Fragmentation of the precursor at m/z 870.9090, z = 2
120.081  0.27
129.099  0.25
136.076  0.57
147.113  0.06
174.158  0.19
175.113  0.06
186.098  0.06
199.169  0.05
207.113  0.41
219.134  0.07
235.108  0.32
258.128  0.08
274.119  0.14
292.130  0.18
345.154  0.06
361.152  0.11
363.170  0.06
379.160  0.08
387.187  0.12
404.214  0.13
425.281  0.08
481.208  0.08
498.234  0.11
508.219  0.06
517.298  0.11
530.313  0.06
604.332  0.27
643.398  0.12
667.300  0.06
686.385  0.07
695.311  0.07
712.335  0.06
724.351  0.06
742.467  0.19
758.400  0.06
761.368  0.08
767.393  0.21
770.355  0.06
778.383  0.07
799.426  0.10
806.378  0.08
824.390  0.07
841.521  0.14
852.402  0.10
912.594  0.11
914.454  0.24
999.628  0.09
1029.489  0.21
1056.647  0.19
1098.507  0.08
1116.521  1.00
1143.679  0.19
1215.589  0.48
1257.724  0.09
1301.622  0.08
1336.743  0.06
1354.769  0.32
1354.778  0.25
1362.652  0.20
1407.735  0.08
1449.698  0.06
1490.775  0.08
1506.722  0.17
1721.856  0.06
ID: YAGSFVSDFYSLQEK (99%)
PTMs: none; Chemical formula: C81H113N17O26; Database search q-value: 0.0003; Residues the ladder does not order: Y1-A2, Q13-E14
Peak labels:
m/z 1116.521: y9
m/z 136.076: imm. Y
m/z 1215.589: y10
m/z 207.113: a2
m/z 235.108: b2
m/z 604.332: y5
m/z 120.081: imm. F
m/z 914.454: y7
m/z 1029.489: y8
m/z 767.393: y6
m/z 1362.652: y11
m/z 292.130: b3
m/z 1506.722: y13
m/z 274.119: b3-H2O
m/z 404.214: y3
m/z 387.187: y3-NH3
m/z 361.152: b4-H2O
m/z 517.298: y4
m/z 1098.507: y9-H2O
m/z 379.160: b4
m/z 508.219: b5-H2O
m/z 1449.698: y12
m/z 712.335: b7
m/z 147.113: y1

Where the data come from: The peptides result from digestion with trypsin.